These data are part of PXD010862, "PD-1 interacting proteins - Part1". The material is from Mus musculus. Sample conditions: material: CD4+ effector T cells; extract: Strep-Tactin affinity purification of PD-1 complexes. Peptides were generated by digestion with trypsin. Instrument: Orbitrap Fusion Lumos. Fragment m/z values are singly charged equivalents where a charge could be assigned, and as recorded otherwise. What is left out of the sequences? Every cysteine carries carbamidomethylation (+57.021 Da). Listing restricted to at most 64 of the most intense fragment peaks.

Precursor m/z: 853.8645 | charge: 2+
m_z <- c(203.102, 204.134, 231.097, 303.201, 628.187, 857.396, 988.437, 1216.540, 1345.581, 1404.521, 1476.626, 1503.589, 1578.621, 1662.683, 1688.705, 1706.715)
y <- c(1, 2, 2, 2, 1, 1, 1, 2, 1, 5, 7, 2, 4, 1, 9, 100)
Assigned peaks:
204.134  y2
303.201  y3
857.396  y8
988.437  y9
1216.540  y11
1345.581  y12
1476.626  y13
231.097  b2
1404.521  b12
1503.589  b13
203.102  a2
1706.715  p
Matches:
* TEMEDLMSSKDDVGK plus a sodium ion in place of a proton (+21.982 Da), site not determined (0.90)
Neutral mass: 1705.714 Da